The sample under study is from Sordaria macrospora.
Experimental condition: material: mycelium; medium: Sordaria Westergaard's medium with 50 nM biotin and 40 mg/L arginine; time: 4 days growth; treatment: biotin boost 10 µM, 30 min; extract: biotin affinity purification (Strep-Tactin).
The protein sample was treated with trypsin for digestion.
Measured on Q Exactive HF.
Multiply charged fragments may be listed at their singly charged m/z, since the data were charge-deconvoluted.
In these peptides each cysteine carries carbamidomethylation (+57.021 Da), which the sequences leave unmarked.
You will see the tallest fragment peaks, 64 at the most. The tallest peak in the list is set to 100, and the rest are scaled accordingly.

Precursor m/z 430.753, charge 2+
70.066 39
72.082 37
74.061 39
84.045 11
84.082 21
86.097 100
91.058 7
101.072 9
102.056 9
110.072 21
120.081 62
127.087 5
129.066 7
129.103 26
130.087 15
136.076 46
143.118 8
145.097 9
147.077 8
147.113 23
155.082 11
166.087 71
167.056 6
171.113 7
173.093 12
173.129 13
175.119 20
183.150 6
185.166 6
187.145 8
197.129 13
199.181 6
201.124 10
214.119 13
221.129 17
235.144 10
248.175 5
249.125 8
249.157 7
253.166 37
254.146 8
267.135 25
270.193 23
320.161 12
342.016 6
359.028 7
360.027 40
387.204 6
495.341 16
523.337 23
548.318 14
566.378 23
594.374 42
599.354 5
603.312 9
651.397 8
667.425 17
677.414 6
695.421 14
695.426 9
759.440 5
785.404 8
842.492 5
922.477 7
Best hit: LRPGVATF
Certainty: strong, 95%
Other possibilities: none close
Molecular formula: C40H65N11O10 | Theoretical neutral mass: 859.4916 Da | Explained intensity: 57% | Cleavages seen: 4 of 7 | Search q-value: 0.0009 | Protein's organism: Sordaria macrospora | Specificity: one end was not made by the enzyme | Order not shown by the fragments: L1-R2, P3-V5
Fragment matches: L/I immonium = 86.097, y1 = 166.087, F immonium = 120.081, b6 = 594.374, T immonium = 74.061, P immonium = 70.066, b2-NH3 = 253.166, V immonium = 72.082, y2 = 267.135, a6 = 566.378, b2 = 270.193, b5 = 523.337, a7 = 667.425, a5 = 495.341, b7 = 695.421, y3-H2O = 320.161, internal AT = 173.093, internal PG = 155.082, internal AT-CO = 145.097, internal VA-CO = 143.118, y2-H2O = 249.125, internal VA = 171.113, b7-H2O = 677.414, internal PG-CO = 127.087